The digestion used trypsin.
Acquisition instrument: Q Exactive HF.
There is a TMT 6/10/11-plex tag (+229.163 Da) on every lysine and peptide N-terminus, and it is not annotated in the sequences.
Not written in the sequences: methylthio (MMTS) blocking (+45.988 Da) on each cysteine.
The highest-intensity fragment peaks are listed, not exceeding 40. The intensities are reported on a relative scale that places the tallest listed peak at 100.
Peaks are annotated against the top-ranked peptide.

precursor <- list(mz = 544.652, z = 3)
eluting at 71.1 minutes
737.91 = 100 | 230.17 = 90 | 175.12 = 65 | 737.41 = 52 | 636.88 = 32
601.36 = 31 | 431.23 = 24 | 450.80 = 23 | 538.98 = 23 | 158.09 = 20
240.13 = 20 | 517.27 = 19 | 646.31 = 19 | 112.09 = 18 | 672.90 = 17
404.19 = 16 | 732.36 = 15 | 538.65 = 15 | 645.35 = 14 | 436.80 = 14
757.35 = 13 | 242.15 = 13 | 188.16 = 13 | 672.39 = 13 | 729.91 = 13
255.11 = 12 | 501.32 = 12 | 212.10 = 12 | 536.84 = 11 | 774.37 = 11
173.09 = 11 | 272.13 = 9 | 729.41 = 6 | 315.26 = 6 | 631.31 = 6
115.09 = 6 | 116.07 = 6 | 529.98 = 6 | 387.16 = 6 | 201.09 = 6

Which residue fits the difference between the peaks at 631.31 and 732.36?
The peaks are 101.05 apart, matching threonine (T) with residue mass 101.05.

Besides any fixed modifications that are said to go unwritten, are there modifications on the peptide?
None to report.

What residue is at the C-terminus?
R (arginine).

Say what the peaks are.
175.12 y1 +R, 431.23 y4 +AAN, 631.31 y6 +AE, 732.36 y7 +T, 645.35 y10^2 +KAE, 450.80 b4^2, 501.32 b5^2 +T, 536.84 b6^2 +A, 601.36 b7^2 +E, 636.88 b8^2 +A, 672.39 b9^2 +A, 158.09 y1-NH3, 272.13 y2-NH3, 315.26 a1, 538.65 precursor-H2O^3, 538.98 precursor-NH3^3, 112.09 immonium R-NH3, 230.17 intact tag, 672.90 b9^2 isotope

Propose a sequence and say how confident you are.
IKAETAEAANR, 0.99

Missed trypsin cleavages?
1, namely after K2.

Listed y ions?
y1, y4, y6, y7 and y10.